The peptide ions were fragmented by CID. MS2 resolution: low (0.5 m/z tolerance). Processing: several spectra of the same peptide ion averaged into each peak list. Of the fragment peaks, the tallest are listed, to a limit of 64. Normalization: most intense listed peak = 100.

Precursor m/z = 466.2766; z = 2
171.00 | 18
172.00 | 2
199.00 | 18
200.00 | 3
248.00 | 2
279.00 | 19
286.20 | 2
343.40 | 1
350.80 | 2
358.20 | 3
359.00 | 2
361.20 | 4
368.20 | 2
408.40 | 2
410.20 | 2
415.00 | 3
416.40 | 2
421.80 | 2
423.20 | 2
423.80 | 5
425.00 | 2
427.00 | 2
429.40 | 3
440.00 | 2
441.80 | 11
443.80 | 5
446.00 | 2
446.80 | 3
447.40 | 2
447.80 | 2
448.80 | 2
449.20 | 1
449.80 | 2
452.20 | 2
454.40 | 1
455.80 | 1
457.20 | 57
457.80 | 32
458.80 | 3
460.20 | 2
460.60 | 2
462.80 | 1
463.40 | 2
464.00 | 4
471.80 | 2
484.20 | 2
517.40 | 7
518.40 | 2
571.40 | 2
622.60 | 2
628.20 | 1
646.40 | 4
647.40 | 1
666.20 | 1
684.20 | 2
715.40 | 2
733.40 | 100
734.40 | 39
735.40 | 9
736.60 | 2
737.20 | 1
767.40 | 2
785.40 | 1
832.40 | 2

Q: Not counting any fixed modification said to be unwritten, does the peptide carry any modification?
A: No reportable modification.

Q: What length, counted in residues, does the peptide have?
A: It contains 9 residues.

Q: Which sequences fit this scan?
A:
1. VVSEGVLTK - 0.99

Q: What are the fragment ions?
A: 171.00: a2; 199.00: b2; 248.00: y2; 361.20: y3; 415.00: b4; 457.20: precursor-H2O^2; 517.40: y5; 518.40: y5 M+1; 646.40: y6; 647.40: y6 M+1; 733.40: y7; 734.40: y7 M+1; 832.40: y8

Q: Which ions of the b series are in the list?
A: b2 and b4.

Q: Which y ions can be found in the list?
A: y2, y3, y5, y6, y7 and y8.

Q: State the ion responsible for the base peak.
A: Assignment for m/z 733.40: y7, i.e. the last 7 residues (SEGVLTK), charge 1+.

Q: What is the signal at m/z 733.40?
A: m/z 733.40: y7, the last 7 residues (SEGVLTK), charge 1+.